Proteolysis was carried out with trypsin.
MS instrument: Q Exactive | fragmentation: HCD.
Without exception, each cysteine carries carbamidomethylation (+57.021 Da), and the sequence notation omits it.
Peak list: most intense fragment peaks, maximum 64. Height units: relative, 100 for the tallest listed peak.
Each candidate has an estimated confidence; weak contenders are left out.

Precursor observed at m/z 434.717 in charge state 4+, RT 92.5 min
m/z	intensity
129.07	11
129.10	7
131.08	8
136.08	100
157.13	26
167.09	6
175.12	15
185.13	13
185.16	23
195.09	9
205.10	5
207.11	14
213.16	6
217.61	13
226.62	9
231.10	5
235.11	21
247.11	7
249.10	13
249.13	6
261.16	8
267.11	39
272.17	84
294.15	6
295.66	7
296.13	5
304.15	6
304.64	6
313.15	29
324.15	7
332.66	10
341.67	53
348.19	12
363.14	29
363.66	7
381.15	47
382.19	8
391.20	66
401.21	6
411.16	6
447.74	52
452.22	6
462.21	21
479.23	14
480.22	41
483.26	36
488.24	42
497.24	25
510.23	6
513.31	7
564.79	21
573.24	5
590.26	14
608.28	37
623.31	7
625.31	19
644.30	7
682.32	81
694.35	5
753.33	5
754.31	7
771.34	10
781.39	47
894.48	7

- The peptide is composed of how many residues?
  Its length is 15 residues.

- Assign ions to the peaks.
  {"136.08": "imm. Y", "272.17": "y2", "682.32": "y6", "391.20": "y7^2", "341.67": "y6^2", "447.74": "y8^2", "381.15": "b3", "781.39": "y7", "488.24": "y4", "480.22": "b4", "267.11": "b2", "608.28": "b5", "483.26": "y9^2", "363.14": "b3-18", "313.15": "y5^2", "157.13": "int(AI-28)", "185.16": "int(IV-28)", "235.11": "int(YA)", "462.21": "b4-18", "564.79": "y10^2", "625.31": "y5", "175.12": "y1", "207.11": "int(YA-28)", "479.23": "int(HNVQ)", "590.26": "b5-18", "249.10": "b2-18", "185.13": "int(AI)", "348.19": "int(YAI)", "771.34": "b6", "332.66": "y6-18^2", "195.09": "int(GH)", "382.19": "y7-18^2", "894.48": "y8", "754.31": "b6-17", "167.09": "int(GH-28)", "304.64": "b5^2", "304.15": "y5-18^2", "401.21": "y3", "452.22": "a4", "294.15": "int(VGH)", "411.16": "int(GHSE)", "213.16": "int(IV)", "296.13": "b5-17^2", "753.33": "b6-18"}

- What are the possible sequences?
  EHNVQYAIVGHSEPR (prob. 99%)

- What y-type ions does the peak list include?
  y1, y2, y3, y4, y5, y6, y7, y8, y9 and y10.

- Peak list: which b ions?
  b2, b3, b4, b5 and b6.